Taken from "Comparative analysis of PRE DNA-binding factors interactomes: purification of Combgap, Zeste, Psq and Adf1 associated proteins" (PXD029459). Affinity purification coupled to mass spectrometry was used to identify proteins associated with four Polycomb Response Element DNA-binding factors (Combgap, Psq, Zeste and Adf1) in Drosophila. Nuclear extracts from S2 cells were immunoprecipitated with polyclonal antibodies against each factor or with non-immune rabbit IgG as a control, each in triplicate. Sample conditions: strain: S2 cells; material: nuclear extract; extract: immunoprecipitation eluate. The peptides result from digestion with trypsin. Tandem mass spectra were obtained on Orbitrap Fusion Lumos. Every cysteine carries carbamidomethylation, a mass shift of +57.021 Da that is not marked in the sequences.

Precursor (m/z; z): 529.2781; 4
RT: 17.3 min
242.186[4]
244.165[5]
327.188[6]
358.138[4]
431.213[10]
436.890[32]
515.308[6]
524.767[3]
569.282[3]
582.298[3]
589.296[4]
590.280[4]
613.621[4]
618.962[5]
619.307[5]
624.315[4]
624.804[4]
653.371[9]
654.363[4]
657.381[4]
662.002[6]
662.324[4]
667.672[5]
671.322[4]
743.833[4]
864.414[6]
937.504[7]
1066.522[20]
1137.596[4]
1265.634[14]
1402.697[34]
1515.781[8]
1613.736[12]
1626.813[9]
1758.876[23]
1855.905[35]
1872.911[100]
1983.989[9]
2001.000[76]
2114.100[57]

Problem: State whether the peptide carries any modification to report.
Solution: No modification to report.

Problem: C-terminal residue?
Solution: Lysine, symbol K.

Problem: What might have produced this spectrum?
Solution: LKNDQIHQAEFHHQQIK
Confidence: 0.99

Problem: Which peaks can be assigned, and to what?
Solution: {"242.186": "b(2)", "327.188": "y(5)(2+)", "524.767": "precursor-18(4+)", "589.296": "b(10)(2+)", "618.962": "b(15)(3+)", "624.315": "y(10)-18(2+)", "624.804": "y(10)-17(2+)", "653.371": "y(5)", "667.672": "y(16)(3+)", "937.504": "y(7)", "1066.522": "y(8)", "1137.596": "y(9)", "1265.634": "y(10)", "1402.697": "y(11)", "1515.781": "y(12)", "1626.813": "y(13)-17", "1758.876": "y(14)", "1855.905": "y(15)-17", "1872.911": "y(15)", "1983.989": "y(16)-17", "2001.000": "y(16)"}

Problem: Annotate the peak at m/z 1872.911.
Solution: The m/z 1872.911 peak is y(15), meaning the last 15 residues (NDQIHQAEFHHQQIK), charge 1+.